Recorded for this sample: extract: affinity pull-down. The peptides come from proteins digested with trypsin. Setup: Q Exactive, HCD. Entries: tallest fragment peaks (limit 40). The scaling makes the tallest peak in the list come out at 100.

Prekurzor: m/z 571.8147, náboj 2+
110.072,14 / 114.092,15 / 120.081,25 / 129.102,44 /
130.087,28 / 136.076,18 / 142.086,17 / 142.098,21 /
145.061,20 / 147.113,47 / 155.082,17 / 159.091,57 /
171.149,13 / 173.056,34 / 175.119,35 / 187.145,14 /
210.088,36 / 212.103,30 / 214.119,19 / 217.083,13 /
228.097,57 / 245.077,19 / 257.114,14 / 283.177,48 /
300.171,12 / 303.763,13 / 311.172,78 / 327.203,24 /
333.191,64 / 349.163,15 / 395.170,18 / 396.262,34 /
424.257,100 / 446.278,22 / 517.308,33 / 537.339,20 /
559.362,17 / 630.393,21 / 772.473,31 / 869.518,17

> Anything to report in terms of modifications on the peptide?
No modifications to list.

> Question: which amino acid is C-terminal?
The residue is lysine (K).

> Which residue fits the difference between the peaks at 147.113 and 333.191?
Here the gap is 186.078, a match for tryptophan (W) with its residue mass of 186.079.

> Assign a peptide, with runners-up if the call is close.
{"DGTPGGVLIWK": "99%"}

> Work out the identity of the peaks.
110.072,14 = ? / 114.092,15 = ? / 120.081,25 = ? / 129.102,44 = y1-H2O /
130.087,28 = y1-NH3 / 136.076,18 = ? / 142.086,17 = ? / 142.098,21 = ? /
145.061,20 = a2 / 147.113,47 = y1 / 155.082,17 = ? / 159.091,57 = Imm-W /
171.149,13 = ? / 173.056,34 = b2 / 175.119,35 = ? / 187.145,14 = ? /
210.088,36 = ? / 212.103,30 = internal PGG / 214.119,19 = internal GGV / 217.083,13 = ? /
228.097,57 = ? / 245.077,19 = ? / 257.114,14 = ? / 283.177,48 = ? /
300.171,12 = ? / 303.763,13 = ? / 311.172,78 = internal PGGV / 327.203,24 = internal GGVL /
333.191,64 = y2 / 349.163,15 = ? / 395.170,18 = ? / 396.262,34 = ? /
424.257,100 = internal PGGVL / 446.278,22 = y3 / 517.308,33 = ? / 537.339,20 = internal PGGVLI /
559.362,17 = y4 / 630.393,21 = ? / 772.473,31 = y7 / 869.518,17 = y8

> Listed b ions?
b2.